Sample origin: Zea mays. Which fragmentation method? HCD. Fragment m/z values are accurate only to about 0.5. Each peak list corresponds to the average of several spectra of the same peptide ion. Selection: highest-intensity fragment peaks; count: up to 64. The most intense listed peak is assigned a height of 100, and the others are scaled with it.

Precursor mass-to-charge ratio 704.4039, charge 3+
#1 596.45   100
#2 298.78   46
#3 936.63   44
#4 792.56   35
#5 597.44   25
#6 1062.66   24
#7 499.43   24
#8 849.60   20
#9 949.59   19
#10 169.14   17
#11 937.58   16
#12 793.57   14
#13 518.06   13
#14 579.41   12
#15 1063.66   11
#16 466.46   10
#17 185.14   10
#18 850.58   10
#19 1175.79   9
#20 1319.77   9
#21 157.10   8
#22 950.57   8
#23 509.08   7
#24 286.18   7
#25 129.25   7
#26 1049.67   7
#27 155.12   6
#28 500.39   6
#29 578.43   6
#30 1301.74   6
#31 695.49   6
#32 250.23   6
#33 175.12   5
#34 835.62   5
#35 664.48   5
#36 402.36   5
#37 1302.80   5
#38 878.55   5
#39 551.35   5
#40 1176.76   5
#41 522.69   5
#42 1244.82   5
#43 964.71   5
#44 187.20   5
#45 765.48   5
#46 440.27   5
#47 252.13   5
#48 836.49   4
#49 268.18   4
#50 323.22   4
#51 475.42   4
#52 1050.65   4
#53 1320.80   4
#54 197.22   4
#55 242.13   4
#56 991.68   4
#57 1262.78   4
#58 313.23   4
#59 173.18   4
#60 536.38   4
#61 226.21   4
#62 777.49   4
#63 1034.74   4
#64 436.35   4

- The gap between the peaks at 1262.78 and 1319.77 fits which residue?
  The difference is 56.99, which corresponds to glycine (G), residue mass 57.02.

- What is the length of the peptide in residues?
  21 residues long.

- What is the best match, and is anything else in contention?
  - LATLDLAHNLLSGPVPPGVAR [firm, 99%]

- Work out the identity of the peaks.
  - 175.12: y1
- 173.18: y3^2
- 402.36: y4
- 499.43: y5
- 250.23: y5^2
- 596.45: y6
- 298.78: y6^2
- 695.49: y7
- 792.56: y8
- 849.60: y9
- 936.63: y10
- 1049.67: y11
- 185.14: b2
- 286.18: b3
- 835.62: b8
- 949.59: b9
- 475.42: b9^2
- 1062.66: b10
- 1175.79: b11
- 1262.78: b12
- 1319.77: b13
- 578.43: y6-18
- 268.18: b3-18
- 1244.82: b12-18
- 157.10: y1-18 or a2
- 579.41: y6-17 or b11-18^2
- 500.39: y5 iso1
- 597.44: y6 iso1
- 793.57: y8 iso1
- 850.58: y9 iso1
- 937.58: y10 iso1
- 950.57: b9 iso1
- 1050.65: y11 iso1
- 1063.66: b10 iso1
- 1176.76: b11 iso1
- 1320.80: b13 iso1

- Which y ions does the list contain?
  y1, y3, y4, y5, y6, y7, y8, y9, y10 and y11.

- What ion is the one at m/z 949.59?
  The peak at m/z 949.59 comes from b9, that is, the first 9 residues (LATLDLAHN), charge 1+.